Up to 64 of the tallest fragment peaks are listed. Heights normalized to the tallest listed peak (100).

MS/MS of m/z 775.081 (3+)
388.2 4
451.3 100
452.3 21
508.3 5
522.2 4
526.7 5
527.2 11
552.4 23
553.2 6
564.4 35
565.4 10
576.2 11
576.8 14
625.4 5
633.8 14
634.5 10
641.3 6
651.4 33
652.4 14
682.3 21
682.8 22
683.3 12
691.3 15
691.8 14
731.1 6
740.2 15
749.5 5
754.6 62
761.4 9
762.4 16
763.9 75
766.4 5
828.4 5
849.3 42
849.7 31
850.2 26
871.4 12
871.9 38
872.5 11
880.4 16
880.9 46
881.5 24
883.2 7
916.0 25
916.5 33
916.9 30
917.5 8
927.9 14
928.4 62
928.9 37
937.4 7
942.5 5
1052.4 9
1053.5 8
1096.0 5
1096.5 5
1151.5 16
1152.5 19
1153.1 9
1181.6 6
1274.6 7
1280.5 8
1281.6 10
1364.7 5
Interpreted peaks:
451.3 y1
564.4 y2
651.4 y3
942.5 y5
522.2 y6(2+)
1052.4 b7
527.2 b7(2+)
1151.5 b8
1280.5 b9
691.3 b10(2+)
880.9 b13(2+)
634.5 y3-NH3
761.4 y4-H2O
762.4 y4-NH3
682.3 b10-H2O(2+)
763.9 b11-H2O(2+)
871.4 b13-H2O(2+)
927.9 b14-H2O(2+)
576.2 b8(2+) or a3
452.3 y1 M+1
565.4 y2 M+1
652.4 y3 M+1
Possible sequences:
* [TMTpro]-IADFDDAVETYQSLK[TMTpro] (99%)
PTMs: a TMTpro tag on the N-terminus and a TMTpro tag on K15
Molecular formula: C92[13C]14H165N19[15N]4O34
Monoisotopic mass: 2322.2240 Da
Bonds covered: 7 of 14
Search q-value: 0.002
Protein: Myo-inositol 2-dehydrogenase (KY5_0161c, A0A291Q0G0)
Position in protein: 345-359
Specificity: one end was not made by the enzyme
Order not fixed by the main ion series: I1-A7, Y11-Q12

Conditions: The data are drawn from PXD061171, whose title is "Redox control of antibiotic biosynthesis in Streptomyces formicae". In terms of species, the sample is from Streptomyces formicae. Conditions of this sample: material: whole-cell biomass; medium: SFM agar; time: 5 days growth. The protein sample was treated with trypsin for digestion. These are CID spectra acquired on Orbitrap Eclipse. Fragment tolerance: 0.5 m/z.